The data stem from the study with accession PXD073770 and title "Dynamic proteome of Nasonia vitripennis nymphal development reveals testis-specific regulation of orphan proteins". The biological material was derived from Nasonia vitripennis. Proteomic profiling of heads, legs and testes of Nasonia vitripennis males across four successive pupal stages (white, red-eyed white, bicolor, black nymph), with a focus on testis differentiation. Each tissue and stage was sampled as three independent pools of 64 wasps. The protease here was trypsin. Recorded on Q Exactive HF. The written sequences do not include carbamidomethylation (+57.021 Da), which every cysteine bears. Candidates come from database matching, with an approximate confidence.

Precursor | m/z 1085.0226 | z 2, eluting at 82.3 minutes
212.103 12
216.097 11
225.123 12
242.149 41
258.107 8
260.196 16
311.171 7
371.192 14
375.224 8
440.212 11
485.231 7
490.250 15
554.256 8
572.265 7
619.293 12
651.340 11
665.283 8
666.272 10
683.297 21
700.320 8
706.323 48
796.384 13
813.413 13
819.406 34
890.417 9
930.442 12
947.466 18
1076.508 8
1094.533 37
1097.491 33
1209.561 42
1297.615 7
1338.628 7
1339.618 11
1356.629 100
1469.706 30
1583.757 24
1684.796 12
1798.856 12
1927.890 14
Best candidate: LQENTNIFDFQLSEDDIK
Certainty: 99%
Competing matches: none found
Chemical formula: C95H145N23O35
Monoisotopic mass: 2168.0273 Da
Precursor mass error: +1.5 ppm
Bonds covered: 15 of 17
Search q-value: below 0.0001
Protein match: NADP-dependent oxidoreductase domain-containing protein (A0A7M6W5M5)
Position in protein: 297-314
Protein's organism: Nasonia vitripennis
Observed mass: 2168.031 Da
Peak identities: 216.097 NT internal, 225.123 b2-NH3, 242.149 b2, 258.107 QE internal, 260.196 y2, 371.192 b3, 375.224 y3, 485.231 b4, 490.250 y4, 619.293 y5, 683.297 b6-NH3, 700.320 b6, 706.323 y6, 796.384 b7-NH3, 813.413 b7, 819.406 y7, 930.442 y8-NH3, 947.466 y8, 1076.508 parent-NH3 2+, 1094.533 y9, 1209.561 y10, 1338.628 y11-H2O, 1356.629 y11, 1469.706 y12, 1583.757 y13, 1684.796 y14, 1798.856 y15, 1927.890 y16